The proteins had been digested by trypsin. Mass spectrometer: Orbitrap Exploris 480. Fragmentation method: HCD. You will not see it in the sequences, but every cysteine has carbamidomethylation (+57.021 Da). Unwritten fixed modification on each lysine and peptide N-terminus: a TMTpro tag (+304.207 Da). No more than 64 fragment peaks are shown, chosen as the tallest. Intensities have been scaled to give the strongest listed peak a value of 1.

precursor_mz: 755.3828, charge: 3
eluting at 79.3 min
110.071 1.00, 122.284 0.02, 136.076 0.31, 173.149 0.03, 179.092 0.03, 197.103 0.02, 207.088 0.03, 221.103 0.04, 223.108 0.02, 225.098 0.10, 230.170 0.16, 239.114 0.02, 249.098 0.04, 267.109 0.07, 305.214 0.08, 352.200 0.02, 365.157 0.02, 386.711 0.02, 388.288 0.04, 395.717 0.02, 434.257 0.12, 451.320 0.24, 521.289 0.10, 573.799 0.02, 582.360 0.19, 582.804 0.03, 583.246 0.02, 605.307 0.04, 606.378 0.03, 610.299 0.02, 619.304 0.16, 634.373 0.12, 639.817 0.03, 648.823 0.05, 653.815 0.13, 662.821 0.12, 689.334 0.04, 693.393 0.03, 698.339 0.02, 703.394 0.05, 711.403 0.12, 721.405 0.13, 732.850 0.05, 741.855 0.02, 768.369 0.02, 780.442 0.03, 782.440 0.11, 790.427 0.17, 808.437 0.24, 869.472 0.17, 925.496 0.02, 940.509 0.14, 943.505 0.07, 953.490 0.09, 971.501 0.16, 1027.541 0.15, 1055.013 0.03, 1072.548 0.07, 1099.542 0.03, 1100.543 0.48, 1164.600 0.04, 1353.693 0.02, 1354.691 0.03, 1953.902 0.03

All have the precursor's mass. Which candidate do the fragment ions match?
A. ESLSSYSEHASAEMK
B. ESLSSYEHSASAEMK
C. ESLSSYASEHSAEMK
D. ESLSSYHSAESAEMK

B - ESLSSYEHSASAEMK.

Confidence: 99%
Peak identities:
m/z 451.32: y1+
m/z 582.36: y2+
m/z 711.40: y3+
m/z 782.44: y4+
m/z 869.47: y5+
m/z 940.51: y6+
m/z 1027.54: y7+
m/z 1164.60: y8+
m/z 582.80: y8++
m/z 434.26: b1+
m/z 521.29: b2+
m/z 634.37: b3+
m/z 721.41: b4+
m/z 808.44: b5+
m/z 971.50: b6+
m/z 1100.54: b7+
m/z 619.30: b8++
m/z 662.82: b9++
m/z 698.34: b10++
m/z 741.86: b11++
m/z 693.39: y3-H2O+
m/z 573.80: y8-H2O++
m/z 703.39: b4-H2O+
m/z 790.43: b5-H2O+
m/z 953.49: b6-H2O+
m/z 610.30: b8-H2O++
m/z 653.82: b9-H2O++
m/z 689.33: b10-H2O++
m/z 732.85: b11-H2O++
m/z 768.37: b12-H2O++
m/z 606.38: a3+
m/z 780.44: a5+
m/z 943.51: a6+
m/z 1072.55: a7+
m/z 197.10: internal HS-CO
m/z 207.09: internal HS-H2O
m/z 225.10: internal HS
m/z 239.11: internal EH-CO
m/z 249.10: internal EH-H2O
m/z 267.11: internal EH
m/z 110.07: imm H
m/z 136.08: imm Y
m/z 305.21: cleaved tag